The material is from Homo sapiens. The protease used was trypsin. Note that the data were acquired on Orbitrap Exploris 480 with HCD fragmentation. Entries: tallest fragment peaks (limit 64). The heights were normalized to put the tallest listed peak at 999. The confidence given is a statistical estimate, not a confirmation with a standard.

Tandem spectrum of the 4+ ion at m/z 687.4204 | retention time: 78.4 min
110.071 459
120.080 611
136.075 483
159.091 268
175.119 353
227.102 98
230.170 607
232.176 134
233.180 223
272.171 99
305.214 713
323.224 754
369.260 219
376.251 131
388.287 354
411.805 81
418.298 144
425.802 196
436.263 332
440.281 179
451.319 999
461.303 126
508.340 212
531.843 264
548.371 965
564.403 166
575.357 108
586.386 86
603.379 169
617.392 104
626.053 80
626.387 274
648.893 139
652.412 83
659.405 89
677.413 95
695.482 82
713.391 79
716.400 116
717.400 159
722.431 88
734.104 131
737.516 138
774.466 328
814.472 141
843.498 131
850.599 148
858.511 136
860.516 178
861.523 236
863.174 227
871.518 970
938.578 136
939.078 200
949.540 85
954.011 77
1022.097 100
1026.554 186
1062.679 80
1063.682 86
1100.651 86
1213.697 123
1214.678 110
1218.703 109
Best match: (+304.21)-K(+304.21)LPDSFFK(+304.21)PPEPK(+304.21) 99%
Modified residues: a TMTpro tag on the N-terminus, a TMTpro tag on K1, a TMTpro tag on K8 and a TMTpro tag on K13
Calculated monoisotopic mass: 2745.6575 Da
Matched intensity: 50%
Cleavages seen: 11 of 12
From protein: Transcriptional coactivator YAP1 (YAP1, P46937)
Precursor neutral mass: 2745.652 Da
Matched peaks: F immonium at 120.080, int. PE at 227.102, tag ion at 305.214, b1++ at 369.260, b2++ at 425.802, y5++ at 436.263, y1+ at 451.319, b4++ at 531.843, y2+ at 548.371, b5++ at 575.357, b8+++ at 626.053, b6++ at 648.893, y6++ at 652.412, y3-H2O+ at 659.405, y3+ at 677.413, b7++ at 722.431, b1+ at 737.516, y4+ at 774.466, int. SFFK(+304.21) at 814.472, b2+ at 850.599, y5+ at 871.518, b8++ at 938.578, b8++ isotope at 939.078, int. PDSFFK(+304.21) at 1026.554, b4+ at 1062.679, b4+ isotope at 1063.682